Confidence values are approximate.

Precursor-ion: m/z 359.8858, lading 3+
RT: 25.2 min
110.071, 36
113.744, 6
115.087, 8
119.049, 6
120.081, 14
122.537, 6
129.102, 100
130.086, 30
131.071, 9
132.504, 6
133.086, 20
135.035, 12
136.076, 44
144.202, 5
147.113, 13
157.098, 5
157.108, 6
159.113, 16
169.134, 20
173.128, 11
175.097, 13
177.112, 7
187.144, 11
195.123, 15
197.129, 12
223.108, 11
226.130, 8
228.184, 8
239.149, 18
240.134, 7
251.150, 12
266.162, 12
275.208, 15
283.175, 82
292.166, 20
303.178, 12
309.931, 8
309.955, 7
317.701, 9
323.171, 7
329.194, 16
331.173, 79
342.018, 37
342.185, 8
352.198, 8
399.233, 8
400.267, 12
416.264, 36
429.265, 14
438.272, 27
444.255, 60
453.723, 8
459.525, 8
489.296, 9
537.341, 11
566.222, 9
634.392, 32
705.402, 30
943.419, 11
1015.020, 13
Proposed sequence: RSSIPVYKK
ID confidence: confident
Modifications: none; Calculated mass: 1076.6342 Da; Error: +1.2 ppm; Share of listed intensity explained: 43%; Backbone bonds with an ion: 6 of 8; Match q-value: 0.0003; Protein match: Protein sel-1 homolog 3 (SEL1L3, Q68CR1); Location: 122-130; Neutral mass: 1076.636 Da
Fragment assignments:
110.071, 36 (n/a)
113.744, 6 (n/a)
115.087, 8 (n/a)
119.049, 6 (n/a)
120.081, 14 (n/a)
122.537, 6 (n/a)
129.102, 100 (y1-H2O)
130.086, 30 (y1-NH3)
131.071, 9 (n/a)
132.504, 6 (n/a)
133.086, 20 (n/a)
135.035, 12 (n/a)
136.076, 44 (imm Y)
144.202, 5 (n/a)
147.113, 13 (y1)
157.098, 5 (n/a)
157.108, 6 (n/a)
159.113, 16 (n/a)
169.134, 20 (n/a)
173.128, 11 (n/a)
175.097, 13 (n/a)
177.112, 7 (n/a)
187.144, 11 (n/a)
195.123, 15 (n/a)
197.129, 12 (n/a)
223.108, 11 (n/a)
226.130, 8 (b2-H2O)
228.184, 8 (n/a)
239.149, 18 (n/a)
240.134, 7 (n/a)
251.150, 12 (n/a)
266.162, 12 (n/a)
275.208, 15 (y2)
283.175, 82 (n/a)
292.166, 20 (n/a)
303.178, 12 (a3)
309.931, 8 (n/a)
309.955, 7 (n/a)
317.701, 9 (y5++)
323.171, 7 (n/a)
329.194, 16 (n/a)
331.173, 79 (b3)
342.018, 37 (n/a)
342.185, 8 (n/a)
352.198, 8 (n/a)
399.233, 8 (n/a)
400.267, 12 (n/a)
416.264, 36 (a4)
429.265, 14 (n/a)
438.272, 27 (y3)
444.255, 60 (b4)
453.723, 8 (n/a)
459.525, 8 (n/a)
489.296, 9 (n/a)
537.341, 11 (y4)
566.222, 9 (n/a)
634.392, 32 (y5)
705.402, 30 (n/a)
943.419, 11 (n/a)
1015.020, 13 (n/a)

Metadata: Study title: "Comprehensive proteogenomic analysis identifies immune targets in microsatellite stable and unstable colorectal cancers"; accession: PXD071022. organism=Homo sapiens. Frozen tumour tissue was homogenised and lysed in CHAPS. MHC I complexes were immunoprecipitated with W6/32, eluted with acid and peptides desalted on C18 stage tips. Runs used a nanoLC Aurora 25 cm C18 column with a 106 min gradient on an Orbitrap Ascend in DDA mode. Experimental condition: material: primary tumor tissue (colon); clinical group: colorectal adenocarcinoma; extract: HLA class I peptides (W6/32 immunoprecipitation). Prep note: protease digestion skipped. What were the spectra measured on? Orbitrap Ascend.